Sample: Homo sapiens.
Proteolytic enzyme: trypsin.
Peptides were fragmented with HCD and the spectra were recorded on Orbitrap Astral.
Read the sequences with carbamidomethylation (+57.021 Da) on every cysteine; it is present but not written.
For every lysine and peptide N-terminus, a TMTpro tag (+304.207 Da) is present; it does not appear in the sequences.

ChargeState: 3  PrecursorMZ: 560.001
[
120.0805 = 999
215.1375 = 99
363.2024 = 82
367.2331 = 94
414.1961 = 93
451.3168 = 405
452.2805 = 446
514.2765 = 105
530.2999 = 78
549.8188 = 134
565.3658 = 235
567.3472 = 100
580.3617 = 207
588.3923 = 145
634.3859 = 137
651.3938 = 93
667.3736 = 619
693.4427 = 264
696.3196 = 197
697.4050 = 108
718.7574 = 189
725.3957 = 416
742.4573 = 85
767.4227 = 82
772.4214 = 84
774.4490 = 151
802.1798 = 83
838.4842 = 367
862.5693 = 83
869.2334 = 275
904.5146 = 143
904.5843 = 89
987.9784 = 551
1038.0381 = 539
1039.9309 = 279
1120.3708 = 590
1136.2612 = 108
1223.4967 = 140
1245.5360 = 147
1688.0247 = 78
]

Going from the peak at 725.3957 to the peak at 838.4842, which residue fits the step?
The spacing of 113.0885 matches leucine or isoleucine (L/I), whose residue mass is 113.0841.

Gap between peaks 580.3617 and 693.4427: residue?
The interval measures 113.0810 and matches leucine or isoleucine (L/I), residue mass 113.0841.

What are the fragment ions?
120.08 [immonium F], 451.32 [y1], 452.28 [b1], 565.37 [b2], 580.36 [y2], 693.44 [y3], 697.41 [a3], 725.40 [b3], 838.48 [b4]

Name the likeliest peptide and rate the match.
1. FLCIFLEK (confidence 99%)

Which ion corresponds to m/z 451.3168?
The ion observed at m/z 451.3168 is y1. It represents the last residue (K), charge 1+.

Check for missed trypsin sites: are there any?
None were missed.

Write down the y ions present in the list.
y1, y2 and y3.

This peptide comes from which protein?
DNA-dependent protein kinase catalytic subunit (PRKDC, P78527), residues 88 to 95.